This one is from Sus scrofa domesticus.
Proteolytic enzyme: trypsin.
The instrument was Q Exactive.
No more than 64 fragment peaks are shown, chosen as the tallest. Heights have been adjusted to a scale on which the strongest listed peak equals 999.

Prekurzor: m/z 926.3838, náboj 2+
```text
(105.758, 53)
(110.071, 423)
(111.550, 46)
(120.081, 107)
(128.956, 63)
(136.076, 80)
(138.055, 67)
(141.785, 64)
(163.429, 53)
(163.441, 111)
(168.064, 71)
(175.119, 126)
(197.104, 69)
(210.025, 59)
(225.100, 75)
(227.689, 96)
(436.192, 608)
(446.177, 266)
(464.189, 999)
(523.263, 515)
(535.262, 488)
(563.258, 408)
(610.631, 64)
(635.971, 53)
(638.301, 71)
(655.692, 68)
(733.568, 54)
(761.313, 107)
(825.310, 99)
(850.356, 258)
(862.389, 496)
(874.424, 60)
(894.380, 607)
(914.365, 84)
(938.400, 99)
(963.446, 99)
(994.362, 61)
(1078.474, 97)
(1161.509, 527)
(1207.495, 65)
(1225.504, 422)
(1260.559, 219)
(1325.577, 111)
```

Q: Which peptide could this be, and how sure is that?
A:
#1 [-17.0265]-QQSHVM[+15.9949]DIM[+15.9949]EDSFNR, probability 99%

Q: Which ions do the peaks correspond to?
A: 110.071: immonium H; 120.081: immonium F; 175.119: y_1; 436.192: a_4; 446.177: b_4-H2O; 464.189: b_4; 523.263: y_4; 535.262: a_5; 563.258: b_5; 825.310: b_7; 894.380: precursor-CH4SO^2+; 914.365: y_7; 938.400: b_8; 963.446: y_8-CH4SO; 1078.474: y_9-CH4SO

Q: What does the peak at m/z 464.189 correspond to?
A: The peak at m/z 464.189 comes from b_4, that is, the first 4 residues (QQSH), charge 1+.